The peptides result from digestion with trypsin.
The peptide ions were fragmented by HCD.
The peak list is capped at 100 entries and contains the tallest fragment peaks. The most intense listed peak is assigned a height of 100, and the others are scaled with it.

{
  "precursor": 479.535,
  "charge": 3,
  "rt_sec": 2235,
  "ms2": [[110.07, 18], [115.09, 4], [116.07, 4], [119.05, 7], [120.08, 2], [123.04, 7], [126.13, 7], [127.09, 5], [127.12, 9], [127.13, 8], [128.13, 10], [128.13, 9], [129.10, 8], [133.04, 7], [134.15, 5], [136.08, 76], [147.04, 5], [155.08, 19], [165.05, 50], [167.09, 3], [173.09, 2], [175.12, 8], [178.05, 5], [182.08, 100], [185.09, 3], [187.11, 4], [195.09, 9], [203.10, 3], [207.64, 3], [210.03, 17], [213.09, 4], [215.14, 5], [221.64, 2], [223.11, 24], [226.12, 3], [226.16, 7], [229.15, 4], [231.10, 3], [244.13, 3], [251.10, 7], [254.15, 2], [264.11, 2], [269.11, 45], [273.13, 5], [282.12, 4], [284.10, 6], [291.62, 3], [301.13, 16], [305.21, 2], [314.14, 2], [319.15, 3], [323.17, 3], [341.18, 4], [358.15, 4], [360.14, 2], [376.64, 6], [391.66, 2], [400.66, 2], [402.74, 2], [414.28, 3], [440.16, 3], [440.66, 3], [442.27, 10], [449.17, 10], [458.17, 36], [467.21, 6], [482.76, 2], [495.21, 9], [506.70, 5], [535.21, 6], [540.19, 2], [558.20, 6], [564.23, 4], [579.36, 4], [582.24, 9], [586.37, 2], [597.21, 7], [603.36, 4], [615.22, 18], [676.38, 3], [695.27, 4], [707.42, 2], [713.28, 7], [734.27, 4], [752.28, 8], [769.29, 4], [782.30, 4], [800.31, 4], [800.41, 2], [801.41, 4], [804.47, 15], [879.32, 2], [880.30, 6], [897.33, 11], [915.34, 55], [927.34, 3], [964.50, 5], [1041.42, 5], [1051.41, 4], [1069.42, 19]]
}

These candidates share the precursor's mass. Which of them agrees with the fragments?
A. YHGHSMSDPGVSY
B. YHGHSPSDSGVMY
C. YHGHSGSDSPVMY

YHGHSMSDPGVSY, option A.

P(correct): 99%
Matched peaks: imm H 110.07; int(PG-CO) 127.09; imm Y 136.08; int(PG) 155.08; int(HG-CO) 167.09; y1 182.08; int(DP-CO) 185.09; int(VS) 187.11; int(HG) 195.09; int(DP) 213.09; int(GVS-H2O) 226.12; int(GVS) 244.13; y2-H2O 251.10; int(PGV) 254.15; int(GHS-H2O) 264.11; y2 269.11; a2 273.13; int(GHS) 282.12; b5++ 291.62; b2 301.13; int(PGVS) 341.18; b3 358.15; b7-H2O++ 391.66; b7++ 400.66; b8-H2O++ 449.17; b8++ 458.17; a4 467.21; b4 495.21; b9++ 506.70; b10++ 535.21; b5-H2O 564.23; b5 582.24; b6-H2O 695.27; b6 713.28; b7-H2O 782.30; b7 800.31; b8-H2O 897.33; b8 915.34; a10 1041.42; b10-H2O 1051.41; b10 1069.42